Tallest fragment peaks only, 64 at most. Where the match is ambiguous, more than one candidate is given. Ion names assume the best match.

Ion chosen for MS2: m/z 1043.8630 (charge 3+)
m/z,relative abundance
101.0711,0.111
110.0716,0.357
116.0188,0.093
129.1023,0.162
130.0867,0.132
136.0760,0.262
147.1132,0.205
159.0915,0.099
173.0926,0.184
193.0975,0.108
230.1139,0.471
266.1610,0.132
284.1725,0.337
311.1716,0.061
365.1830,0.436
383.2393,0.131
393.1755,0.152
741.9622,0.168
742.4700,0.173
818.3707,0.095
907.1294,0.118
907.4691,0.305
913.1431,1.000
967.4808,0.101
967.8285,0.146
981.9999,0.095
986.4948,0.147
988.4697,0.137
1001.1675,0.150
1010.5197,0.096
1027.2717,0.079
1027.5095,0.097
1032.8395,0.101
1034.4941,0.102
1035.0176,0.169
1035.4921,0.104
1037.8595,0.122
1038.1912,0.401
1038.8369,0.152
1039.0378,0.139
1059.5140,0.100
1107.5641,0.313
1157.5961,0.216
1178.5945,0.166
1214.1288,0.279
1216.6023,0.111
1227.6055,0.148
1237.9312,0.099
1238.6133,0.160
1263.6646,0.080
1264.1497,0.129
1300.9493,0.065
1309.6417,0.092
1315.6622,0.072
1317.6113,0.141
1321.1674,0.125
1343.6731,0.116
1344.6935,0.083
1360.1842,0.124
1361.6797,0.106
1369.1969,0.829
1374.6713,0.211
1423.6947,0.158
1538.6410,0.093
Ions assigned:
  147.1132 y1 +K
  284.1725 y2 +H
  383.2393 y3 +V
  981.9999 y17(2+)
  1039.0378 y18(2+) +N
  1107.5641 y19(2+) +H
  1214.1288 y21(2+) +NV
  1263.6646 y22(2+) +V
  1369.1969 y24(2+) +PN
  986.4948 y26(3+) +GY
  173.0926 b2 +TA
  230.1139 b3 +G
  393.1755 b4 +Y
  1059.5140 b19(2+)
  1317.6113 b24(2+)
  1423.6947 b26(2+) +IV
  129.1023 y1-18
  130.0867 y1-17
  266.1610 y2-18
  1360.1842 y24-18(2+)
  1035.4921 b10-18
  365.1830 a4
  1037.8595 precursor-18(3+)
  1038.1912 precursor-17(3+)
  311.1716 internal PNV
  110.0716 H immonium
  136.0760 Y immonium
  159.0915 W immonium
Ranking:
#1 TAGYPNVNVHNFTTSWRDGLAFNAIVHK	90%
Mods: none | Formula: C142H209N41O40 | Precursor mass error: +2.9 ppm | Explained intensity: 53% | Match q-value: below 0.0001 | Organism: Mus musculus | Neutral mass: 3128.567 Da

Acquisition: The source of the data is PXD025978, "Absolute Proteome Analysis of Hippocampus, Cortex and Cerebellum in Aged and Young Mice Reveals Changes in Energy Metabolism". Sampled organism(s): Mus musculus. Proteolytic enzyme: trypsin. Acquisition details: instrument Q Exactive HF, fragmentation HCD.